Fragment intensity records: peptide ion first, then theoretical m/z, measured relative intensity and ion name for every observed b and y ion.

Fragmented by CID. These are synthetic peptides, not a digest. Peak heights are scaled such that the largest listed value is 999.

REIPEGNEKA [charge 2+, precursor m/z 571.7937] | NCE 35
218.150 ... 180 "y2"
286.151 ... 140 "b2"
324.153 ... 10 "y6^2+"
347.193 ... 30 "y3"
372.680 ... 20 "y7^2+"
399.235 ... 999 "b3"
429.222 ... 60 "y8^2+"
463.222 ... 10 "b8^2+"
493.743 ... 100 "y9^2+"
496.288 ... 120 "b4"
518.257 ... 410 "y5"
527.270 ... 130 "b9^2+"
625.330 ... 370 "b5"
682.352 ... 150 "b6"
744.352 ... 300 "y7"
796.395 ... 320 "b7"
925.437 ... 979 "b8"

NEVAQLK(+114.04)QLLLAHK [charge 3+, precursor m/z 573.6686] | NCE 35
244.093 ... 90 "b2"
284.172 ... 10 "y2"
343.161 ... 100 "b3"
355.209 ... 30 "y3"
414.198 ... 10 "b4"
468.293 ... 40 "y4"
513.272 ... 10 "b8^2+"
532.832 ... 30 "y8^2+"
542.257 ... 10 "b5"
581.377 ... 30 "y5"
589.374 ... 20 "y9^2+"
653.404 ... 60 "y10^2+"
655.341 ... 20 "b6"
688.922 ... 410 "y11^2+"
694.461 ... 30 "y6"
738.456 ... 999 "y12^2+"
786.946 ... 30 "b13^2+"
802.978 ... 50 "y13^2+"
822.520 ... 20 "y7"

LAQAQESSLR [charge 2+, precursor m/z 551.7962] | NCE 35
175.119 ... 60 "y1"
185.128 ... 80 "b2"
288.203 ... 90 "y2"
313.187 ... 250 "b3"
360.188 ... 30 "y6^2+"
375.235 ... 260 "y3"
384.224 ... 200 "b4"
459.736 ... 999 "y8^2+"
462.267 ... 480 "y4"
495.254 ... 310 "y9^2+"
512.283 ... 190 "b5"
591.310 ... 559 "y5"
641.325 ... 160 "b6"
719.368 ... 629 "y6"
728.357 ... 100 "b7"
790.405 ... 909 "y7"
815.389 ... 40 "b8"
918.464 ... 260 "y8"
928.473 ... 60 "b9"
989.501 ... 40 "y9"